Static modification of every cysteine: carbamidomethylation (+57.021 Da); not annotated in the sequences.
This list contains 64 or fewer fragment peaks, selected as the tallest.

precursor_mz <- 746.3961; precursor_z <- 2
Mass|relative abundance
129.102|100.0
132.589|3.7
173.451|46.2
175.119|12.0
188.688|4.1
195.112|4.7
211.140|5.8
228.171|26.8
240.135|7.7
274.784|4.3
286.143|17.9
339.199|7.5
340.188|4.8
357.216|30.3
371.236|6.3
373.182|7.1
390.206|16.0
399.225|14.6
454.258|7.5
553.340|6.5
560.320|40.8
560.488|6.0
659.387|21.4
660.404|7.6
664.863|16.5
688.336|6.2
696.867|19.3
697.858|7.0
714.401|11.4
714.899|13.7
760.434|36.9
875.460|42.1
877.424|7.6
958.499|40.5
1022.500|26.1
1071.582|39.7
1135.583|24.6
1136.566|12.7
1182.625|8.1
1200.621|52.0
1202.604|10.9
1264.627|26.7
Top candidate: VKELM(ox)DTVGLSQR
Est. probability: 0.99
Other candidates: none close
Modifications: oxidation on M5
Formula: C62H110N18O22S
Monoisotopic mass: 1490.7763 Da
Error: +0.9 ppm
Intensity explained: 64%
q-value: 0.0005
Organism: Fusobacterium nucleatum
Neutral mass: 1490.778 Da
Peak identities: [(1200.621, "y11-CH4SO+"), (875.460, "y8+"), (560.320, "y5+"), (958.499, "y9-CH4SO+"), (1071.582, "y10-CH4SO+"), (760.434, "y7+"), (357.216, "b3+"), (228.171, "b2+"), (1264.627, "y11+"), (1022.500, "y9+"), (1135.583, "y10+"), (659.387, "y6+"), (696.867, "y12++"), (664.863, "y12-CH4SO++"), (390.206, "y3+"), (714.899, "parent-CH4SO++ 13C"), (175.119, "y1+"), (714.401, "parent-CH4SO++"), (339.199, "b3-H2O+"), (373.182, "y3-NH3+"), (553.340, "b5-CH4SO+"), (340.188, "b3-NH3+")]

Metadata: The biological material was derived from Fusobacterium nucleatum subsp. nucleatum ATCC 23726. The sample: strain: ATCC 23726. Enzymatic digestion was performed using trypsin. Instrument and fragmentation method: Orbitrap Fusion, HCD.